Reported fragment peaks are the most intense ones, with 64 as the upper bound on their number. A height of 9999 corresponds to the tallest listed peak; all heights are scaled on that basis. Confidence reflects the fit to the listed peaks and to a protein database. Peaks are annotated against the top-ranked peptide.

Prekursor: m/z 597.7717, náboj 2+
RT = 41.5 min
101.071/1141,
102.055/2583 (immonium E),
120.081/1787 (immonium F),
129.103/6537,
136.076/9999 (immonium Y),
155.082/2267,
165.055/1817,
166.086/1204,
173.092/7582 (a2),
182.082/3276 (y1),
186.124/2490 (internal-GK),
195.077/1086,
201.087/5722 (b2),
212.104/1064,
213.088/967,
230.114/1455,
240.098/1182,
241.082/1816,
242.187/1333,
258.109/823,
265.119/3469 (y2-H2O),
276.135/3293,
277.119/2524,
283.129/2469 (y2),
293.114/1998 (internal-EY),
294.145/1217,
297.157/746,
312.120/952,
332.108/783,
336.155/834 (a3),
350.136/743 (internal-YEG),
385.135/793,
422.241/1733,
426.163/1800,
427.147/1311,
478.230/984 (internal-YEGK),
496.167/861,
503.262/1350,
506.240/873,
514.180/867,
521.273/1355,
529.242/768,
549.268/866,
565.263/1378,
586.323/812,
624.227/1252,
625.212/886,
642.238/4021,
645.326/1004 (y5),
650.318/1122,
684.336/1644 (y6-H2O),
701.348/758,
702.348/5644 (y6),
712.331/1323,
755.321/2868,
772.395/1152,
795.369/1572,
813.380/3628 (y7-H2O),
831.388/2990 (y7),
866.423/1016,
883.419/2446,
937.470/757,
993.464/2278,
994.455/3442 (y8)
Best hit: AEYEGKSFTY [very strong]
Mods: none
Molecular formula: C55H75N11O19
Calculated monoisotopic mass: 1193.5241 Da
Error: +4.0 ppm
Backbone bonds with an ion: 6 of 9
Protein match: Potassium channel subfamily T member 2 (KCNT2, Q6UVM3)
Protein's organism: Homo sapiens
Order taken from the database: A1-E2, K6-F8

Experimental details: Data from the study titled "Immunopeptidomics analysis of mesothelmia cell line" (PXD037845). This one is from Homo sapiens. The samples were not digested with a protease. Instrument: Orbitrap Fusion.